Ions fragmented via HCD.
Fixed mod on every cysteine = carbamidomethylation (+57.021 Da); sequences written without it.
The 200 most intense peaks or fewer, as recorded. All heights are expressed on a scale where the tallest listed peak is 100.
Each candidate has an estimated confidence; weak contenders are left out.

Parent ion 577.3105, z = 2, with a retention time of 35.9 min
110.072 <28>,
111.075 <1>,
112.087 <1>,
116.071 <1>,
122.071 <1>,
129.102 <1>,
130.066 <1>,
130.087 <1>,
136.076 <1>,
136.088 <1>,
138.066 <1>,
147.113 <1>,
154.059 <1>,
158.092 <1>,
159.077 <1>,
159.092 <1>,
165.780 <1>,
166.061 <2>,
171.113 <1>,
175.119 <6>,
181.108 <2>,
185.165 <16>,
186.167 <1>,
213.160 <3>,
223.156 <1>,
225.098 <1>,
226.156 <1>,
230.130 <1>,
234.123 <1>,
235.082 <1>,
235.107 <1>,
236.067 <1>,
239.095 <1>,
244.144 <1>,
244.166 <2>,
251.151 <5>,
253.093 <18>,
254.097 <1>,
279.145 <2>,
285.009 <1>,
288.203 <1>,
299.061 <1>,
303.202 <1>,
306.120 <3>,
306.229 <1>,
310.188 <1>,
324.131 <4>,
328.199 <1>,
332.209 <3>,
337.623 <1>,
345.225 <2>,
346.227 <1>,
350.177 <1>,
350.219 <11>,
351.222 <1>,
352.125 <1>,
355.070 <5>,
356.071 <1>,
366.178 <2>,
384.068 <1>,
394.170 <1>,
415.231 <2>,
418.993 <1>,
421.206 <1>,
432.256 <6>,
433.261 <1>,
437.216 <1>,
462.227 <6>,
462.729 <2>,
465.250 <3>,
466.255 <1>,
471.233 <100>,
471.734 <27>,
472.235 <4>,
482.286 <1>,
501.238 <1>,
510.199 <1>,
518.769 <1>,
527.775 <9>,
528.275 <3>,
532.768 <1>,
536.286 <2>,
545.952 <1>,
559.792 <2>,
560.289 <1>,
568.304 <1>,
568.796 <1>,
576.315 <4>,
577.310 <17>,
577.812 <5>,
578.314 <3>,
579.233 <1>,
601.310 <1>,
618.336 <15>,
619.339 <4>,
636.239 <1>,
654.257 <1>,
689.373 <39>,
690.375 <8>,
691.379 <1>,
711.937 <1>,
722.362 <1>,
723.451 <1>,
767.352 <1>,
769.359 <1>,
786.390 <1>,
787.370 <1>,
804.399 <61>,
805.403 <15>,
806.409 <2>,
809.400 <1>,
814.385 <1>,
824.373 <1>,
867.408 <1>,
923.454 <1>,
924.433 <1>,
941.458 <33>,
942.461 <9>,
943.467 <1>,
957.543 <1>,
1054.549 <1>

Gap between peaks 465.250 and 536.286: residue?
With a residue mass of 71.037, alanine (A) matches the gap of 71.036.

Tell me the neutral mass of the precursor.
The m/z less the proton mass (1.00728), all multiplied by 2, is 1152.606 Da.

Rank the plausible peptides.
VIHDAWSGLR
Confidence: confident

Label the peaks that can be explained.
y8^2+ 471.233, y7 804.399, y6 689.373, y8 941.458, H immonium 110.072, y8^2+ M+1 471.734, HD internal 253.093, p^2+ 577.310, a2 185.165, y7 M+1 805.403, y5 618.336, b3 350.219, y8 M+1 942.461, y9^2+ 527.775, y6 M+1 690.375, y4 432.256, y1 175.119, y8-H2O^2+ 462.227, p^2+ M+1 577.812, IH internal 251.151, y8^2+ M+2 472.235, y5 M+1 619.339, HDA internal 324.131, p^2+ M+2 578.314, b4 465.250, y9^2+ M+1 528.275, b2 213.160, b3-H2O 332.209, b5 536.286, y3 345.225, IHD internal 366.178, y7 M+2 806.409, y4-NH3 415.231, y8-H2O^2+ M+1 462.729, y8-NH3 924.433, y1-NH3 158.092, p-H2O^2+ 568.304, W immonium 159.092, y9 1054.549, y7-H2O 786.390, y7-NH3 787.370, IHDA internal 437.216, y8 M+2 943.467, y5-NH3 601.310, HD internal M+1 254.097, b3 M+1 351.222, y4 M+1 433.261, y3-NH3 328.199, y9-H2O^2+ 518.769, H immonium M+1 111.075, y8-H2O 923.454, y6 M+2 691.379, b4 M+1 466.255, b7 809.400, a2 M+1 186.167, b6 722.362, p-NH3^2+ 568.796, HD-CO internal 225.098, IH-CO internal 223.156, y2 288.203, y3 M+1 346.227, GL internal 171.113, R-NH3 immonium 112.087

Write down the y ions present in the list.
y1, y2, y3, y4, y5, y6, y7, y8 and y9.